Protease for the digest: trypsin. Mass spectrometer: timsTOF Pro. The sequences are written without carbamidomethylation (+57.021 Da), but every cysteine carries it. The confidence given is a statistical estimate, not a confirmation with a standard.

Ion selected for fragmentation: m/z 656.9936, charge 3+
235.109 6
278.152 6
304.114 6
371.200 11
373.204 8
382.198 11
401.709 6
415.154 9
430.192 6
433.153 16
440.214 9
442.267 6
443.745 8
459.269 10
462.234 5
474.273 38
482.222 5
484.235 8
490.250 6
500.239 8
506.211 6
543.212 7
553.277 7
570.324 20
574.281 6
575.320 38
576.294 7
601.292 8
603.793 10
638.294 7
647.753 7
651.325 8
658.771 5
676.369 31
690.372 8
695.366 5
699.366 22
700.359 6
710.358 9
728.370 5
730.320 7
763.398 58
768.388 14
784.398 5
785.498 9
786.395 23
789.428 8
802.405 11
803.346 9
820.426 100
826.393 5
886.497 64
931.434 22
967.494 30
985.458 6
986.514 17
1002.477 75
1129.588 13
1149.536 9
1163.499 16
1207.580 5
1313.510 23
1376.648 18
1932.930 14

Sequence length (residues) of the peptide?
Number of residues: 18.

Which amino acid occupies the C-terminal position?
Lysine, written K.

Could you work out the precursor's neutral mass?
A neutral mass of 1967.959 Da follows from (m/z − 1.00728) × 3.

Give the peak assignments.
278.15: y2
474.27: y4
575.32: y5
676.37: y6
763.40: y7
382.20: y7 2+
820.43: y8
967.49: y9
442.27: b4
570.32: b5
699.37: b6
786.40: b7
1002.48: b9
1149.54: b10
603.79: b11 2+
373.20: y7-H2O 2+
802.41: y8-H2O
401.71: y8-H2O 2+
768.39: b7-H2O
985.46: b9-NH3
638.29: b12-H2O 2+
1376.65: b13-H2O
651.33: prec-NH3 3+
304.11: STD internal
433.15: ESTD internal

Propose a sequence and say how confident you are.
#1 AKELQESTDFGSTTPVMK | 99%